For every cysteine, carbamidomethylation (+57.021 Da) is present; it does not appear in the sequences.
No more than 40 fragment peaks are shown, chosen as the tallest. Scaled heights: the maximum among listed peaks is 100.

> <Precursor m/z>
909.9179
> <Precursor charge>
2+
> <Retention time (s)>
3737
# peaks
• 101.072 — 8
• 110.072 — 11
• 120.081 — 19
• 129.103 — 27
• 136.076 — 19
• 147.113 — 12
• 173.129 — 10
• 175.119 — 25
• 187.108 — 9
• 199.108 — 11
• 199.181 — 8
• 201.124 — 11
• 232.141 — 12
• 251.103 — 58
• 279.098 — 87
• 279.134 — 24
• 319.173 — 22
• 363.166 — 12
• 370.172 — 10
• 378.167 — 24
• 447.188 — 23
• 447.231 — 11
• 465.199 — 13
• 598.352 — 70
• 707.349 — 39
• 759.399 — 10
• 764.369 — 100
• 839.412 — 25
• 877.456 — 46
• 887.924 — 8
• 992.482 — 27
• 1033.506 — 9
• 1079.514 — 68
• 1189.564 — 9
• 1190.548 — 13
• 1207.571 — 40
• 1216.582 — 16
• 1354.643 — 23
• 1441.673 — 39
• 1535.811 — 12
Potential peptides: {"DYVSFQSDIGPYQSGR": "99%"}
Molecular formula: C80H115N21O28 | Mass error: -0.4 ppm | Intensity explained: 73% | Backbone bonds with an ion: 13 of 15 | Protein's organism: Homo sapiens | Measured neutral mass: 1817.821 Da
Annotated peaks: y7 764.369, b2 279.098, y10 1079.514, a2 251.103, y8 877.456, y11 1207.571, y13 1441.673, y6 707.349, y9 992.482, y1 175.119, b3 378.167, y12 1354.643, b4-H2O 447.188, y3 319.173, imm(F) 120.081, imm(Y) 136.076, b4 465.199, y11-NH3 1190.548, internal-SFQ 363.166, y2 232.141, y4 447.231, internal-VS 187.108, y11-H2O 1189.564, imm(Q) 101.072

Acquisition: Sampled organism(s): Homo sapiens. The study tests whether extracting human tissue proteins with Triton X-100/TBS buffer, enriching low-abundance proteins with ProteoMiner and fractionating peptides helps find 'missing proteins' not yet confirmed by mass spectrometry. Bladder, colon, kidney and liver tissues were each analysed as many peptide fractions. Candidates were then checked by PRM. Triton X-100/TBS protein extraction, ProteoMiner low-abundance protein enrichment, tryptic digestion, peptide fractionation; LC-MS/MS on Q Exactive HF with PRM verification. Recorded for this sample: material: kidney tissue; method: LC-MS/MS, Q Exactive HF. Fragmentation by HCD.